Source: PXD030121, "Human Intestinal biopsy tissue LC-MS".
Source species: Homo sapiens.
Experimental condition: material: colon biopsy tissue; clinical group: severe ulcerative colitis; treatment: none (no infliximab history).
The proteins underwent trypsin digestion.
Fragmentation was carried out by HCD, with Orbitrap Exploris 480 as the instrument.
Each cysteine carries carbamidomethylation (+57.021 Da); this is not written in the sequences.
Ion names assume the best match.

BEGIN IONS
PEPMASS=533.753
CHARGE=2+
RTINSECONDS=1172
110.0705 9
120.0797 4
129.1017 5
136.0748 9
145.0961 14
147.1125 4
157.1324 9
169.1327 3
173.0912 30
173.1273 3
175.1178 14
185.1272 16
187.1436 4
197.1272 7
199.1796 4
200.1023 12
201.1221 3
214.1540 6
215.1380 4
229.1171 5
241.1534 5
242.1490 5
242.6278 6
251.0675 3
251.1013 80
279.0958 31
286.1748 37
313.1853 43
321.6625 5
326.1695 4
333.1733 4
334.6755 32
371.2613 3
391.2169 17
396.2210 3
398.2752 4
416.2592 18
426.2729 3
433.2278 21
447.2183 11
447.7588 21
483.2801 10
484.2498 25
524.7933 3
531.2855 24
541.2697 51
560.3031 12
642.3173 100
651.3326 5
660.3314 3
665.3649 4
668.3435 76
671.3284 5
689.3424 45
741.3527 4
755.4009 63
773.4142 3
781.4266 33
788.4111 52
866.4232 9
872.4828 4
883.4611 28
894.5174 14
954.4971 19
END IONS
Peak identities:
ion	m/z
a2	251.1013
y7	788.4111
y6	689.3424
b2	279.0958
y5	560.3031
y4	447.2183
imm Y	136.0748
y1-H2O	129.1017
y6-H2O	671.3284
y3	333.1733
y1	147.1125
Proposed peptide: DYVEINGEK
Confidence: 99%
Modifications: none | Molecular formula: C46H71N11O18 | Share of listed intensity explained: 23% | Cleavages seen: 6 of 8 | Protein: Suppressor of tumorigenicity 14 protein (ST14, Q9Y5Y6) | Residues: 400-408 | Taxon: Homo sapiens
Likely also present: IAQITGPPDR/2 at m/z 534.29, with y1 175.1178, b2 185.1272, b3 313.1853, y4 484.2498, y5 541.2697, y6 642.3173, y7 755.4009, y8 883.4611, y9 954.4971